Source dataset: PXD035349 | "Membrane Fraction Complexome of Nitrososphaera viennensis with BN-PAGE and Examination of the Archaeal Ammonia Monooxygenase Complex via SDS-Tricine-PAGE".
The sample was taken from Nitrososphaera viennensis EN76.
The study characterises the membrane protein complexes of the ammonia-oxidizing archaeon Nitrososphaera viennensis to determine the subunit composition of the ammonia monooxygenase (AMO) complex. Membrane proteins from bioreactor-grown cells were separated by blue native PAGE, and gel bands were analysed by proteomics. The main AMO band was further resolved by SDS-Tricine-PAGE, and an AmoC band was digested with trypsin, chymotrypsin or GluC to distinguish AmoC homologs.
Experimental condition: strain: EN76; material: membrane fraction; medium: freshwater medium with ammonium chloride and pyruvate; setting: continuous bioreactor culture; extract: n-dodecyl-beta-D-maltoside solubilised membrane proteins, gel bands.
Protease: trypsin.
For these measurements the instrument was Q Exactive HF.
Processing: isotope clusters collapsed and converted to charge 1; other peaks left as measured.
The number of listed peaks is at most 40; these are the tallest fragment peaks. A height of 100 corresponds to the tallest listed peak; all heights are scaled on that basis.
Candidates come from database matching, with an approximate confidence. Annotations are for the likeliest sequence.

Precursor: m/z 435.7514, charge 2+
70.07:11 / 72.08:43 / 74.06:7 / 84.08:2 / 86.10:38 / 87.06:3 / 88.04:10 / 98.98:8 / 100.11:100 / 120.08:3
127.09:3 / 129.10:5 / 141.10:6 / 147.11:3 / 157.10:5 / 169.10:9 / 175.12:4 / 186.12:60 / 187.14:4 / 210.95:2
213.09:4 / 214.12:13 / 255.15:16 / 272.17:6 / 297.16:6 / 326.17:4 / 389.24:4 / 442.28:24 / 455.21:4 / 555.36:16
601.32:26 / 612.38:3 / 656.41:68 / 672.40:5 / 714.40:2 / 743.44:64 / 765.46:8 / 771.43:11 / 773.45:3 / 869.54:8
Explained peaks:
147.11: y_1
389.24: y_3
601.32: y_5
714.40: y_6
771.43: y_7
157.10: b_2
129.10: a_2
326.17: internal LPD
455.21: internal PDIE
70.07: imm. P
72.08: imm. V
84.08: imm. K-NH3
86.10: imm. L/I
88.04: imm. D
Proposed sequence: VGLPDIEK
Assignment confidence: very strong
Mods: none
Formula: C39H67N9O13
Error: +2.8 ppm
Matched intensity: 27%
Backbone bonds with an ion: 5 of 7
From protein: Copper-exporting P-type ATPase A (copA1, A0A060HNB6)
Protein's organism: Nitrososphaera viennensis
Observed mass: 869.488 Da
Stretches of unproven order: P4-D5, I6-E7